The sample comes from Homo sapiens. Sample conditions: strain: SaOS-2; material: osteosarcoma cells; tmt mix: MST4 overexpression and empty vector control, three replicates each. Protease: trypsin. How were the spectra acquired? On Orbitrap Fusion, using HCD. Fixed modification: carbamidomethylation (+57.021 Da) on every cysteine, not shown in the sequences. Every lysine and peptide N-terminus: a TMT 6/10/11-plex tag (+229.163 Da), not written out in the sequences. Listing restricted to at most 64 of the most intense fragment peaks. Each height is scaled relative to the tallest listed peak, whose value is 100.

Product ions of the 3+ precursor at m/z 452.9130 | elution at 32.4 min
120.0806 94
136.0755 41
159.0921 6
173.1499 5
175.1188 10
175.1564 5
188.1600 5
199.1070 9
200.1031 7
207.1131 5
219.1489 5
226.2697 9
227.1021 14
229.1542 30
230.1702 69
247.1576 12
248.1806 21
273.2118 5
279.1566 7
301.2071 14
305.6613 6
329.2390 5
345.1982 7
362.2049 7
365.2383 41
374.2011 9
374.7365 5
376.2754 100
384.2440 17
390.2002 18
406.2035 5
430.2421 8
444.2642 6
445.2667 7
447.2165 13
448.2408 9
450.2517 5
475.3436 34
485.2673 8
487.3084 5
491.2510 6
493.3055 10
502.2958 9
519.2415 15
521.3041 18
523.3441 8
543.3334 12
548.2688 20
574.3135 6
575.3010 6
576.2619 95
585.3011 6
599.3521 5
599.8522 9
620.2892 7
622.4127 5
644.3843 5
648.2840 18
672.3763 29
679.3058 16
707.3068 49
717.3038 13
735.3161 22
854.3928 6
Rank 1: CEESFVK - 0.99
Modifications: only the fixed ones
Molecular formula: C54[13C]8H99N11[15N]2O18S
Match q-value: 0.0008
Fragment matches:
120.0806 → immonium F
230.1702 → cleaved tag
362.2049 → a1
376.2754 → y1
390.2002 → b1
475.3436 → y2
491.2510 → a2
519.2415 → b2
620.2892 → a3
622.4127 → y3
648.2840 → b3
717.3038 → b4-H2O
735.3161 → b4